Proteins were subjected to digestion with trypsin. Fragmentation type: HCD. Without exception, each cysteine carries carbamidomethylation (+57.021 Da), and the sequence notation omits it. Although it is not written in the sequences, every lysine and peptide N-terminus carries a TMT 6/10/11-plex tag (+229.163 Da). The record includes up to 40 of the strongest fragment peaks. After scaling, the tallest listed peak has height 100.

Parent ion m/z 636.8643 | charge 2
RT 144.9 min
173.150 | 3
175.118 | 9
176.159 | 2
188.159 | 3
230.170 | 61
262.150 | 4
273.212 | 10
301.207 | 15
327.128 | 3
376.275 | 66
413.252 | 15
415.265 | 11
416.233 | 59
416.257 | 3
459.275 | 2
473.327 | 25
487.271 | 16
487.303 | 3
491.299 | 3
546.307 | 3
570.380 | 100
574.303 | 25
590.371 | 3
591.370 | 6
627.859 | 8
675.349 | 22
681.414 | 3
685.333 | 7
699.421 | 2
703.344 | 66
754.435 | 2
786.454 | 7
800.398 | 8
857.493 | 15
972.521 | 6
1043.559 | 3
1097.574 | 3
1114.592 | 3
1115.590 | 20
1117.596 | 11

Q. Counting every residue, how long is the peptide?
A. It contains 8 residues.

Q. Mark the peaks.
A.
y1 +K 376.275
y2 +P 473.327
y3 +P 570.380
y4 +E 699.421
y5 +S 786.454
y6 +A 857.493
y7 +D 972.521
b1 +A 301.207
b2 +D 416.233
b3 +A 487.271
b4 +S 574.303
b5 +E 703.344
b6 +P 800.398
y4-18 681.414
b5-18 685.333
a1 273.212
a3 459.275
a4 546.307
a5 675.349
parent-18^2 627.859
whole tag 230.170

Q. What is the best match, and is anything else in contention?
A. ADASEPPK [0.99]